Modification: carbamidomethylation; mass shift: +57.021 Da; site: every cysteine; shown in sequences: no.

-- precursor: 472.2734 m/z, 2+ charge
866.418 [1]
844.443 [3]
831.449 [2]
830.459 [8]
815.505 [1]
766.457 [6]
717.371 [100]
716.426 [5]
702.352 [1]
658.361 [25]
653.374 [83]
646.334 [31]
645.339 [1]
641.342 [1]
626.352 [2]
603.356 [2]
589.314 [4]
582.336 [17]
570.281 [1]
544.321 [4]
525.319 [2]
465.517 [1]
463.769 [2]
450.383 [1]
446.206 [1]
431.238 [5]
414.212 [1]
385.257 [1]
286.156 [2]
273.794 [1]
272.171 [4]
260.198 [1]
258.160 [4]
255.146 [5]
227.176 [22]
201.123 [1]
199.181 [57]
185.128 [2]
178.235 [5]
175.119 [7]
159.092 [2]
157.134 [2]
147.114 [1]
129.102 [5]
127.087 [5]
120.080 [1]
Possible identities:
1. LLAGGM[Oxidation]LPR (firm, 99%)
Modifications: oxidation on M6
Chemical formula: C41H74N12O11S
Matched intensity: 79%
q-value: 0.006
Protein match: Exportin-2 (LOC113494292, A0A7E5VJ98)
Interpreted peaks: 157.134: internal LA-28, 175.119: y1, 185.128: internal LA, 199.181: a2, 227.176: b2, 255.146: y2-17, 272.171: y2, 385.257: y3, 582.336: y6-64, 589.314: y5, 646.334: y6, 653.374: y7-64, 717.371: y7, 766.457: y8-64, 830.459: y8

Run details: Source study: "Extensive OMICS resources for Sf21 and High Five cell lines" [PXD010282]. Species listed for the study: Spodoptera frugiperda and Trichoplusia ni. Recorded for this sample: strain: High Five; material: cells; extract: tryptic peptides, high pH reversed-phase prefractionated; method: MaxQuant Andromeda peak list, HCD FTMS. Proteolysis was carried out with trypsin. Where isotope peaks gave a fragment's charge, it was converted to its singly charged m/z.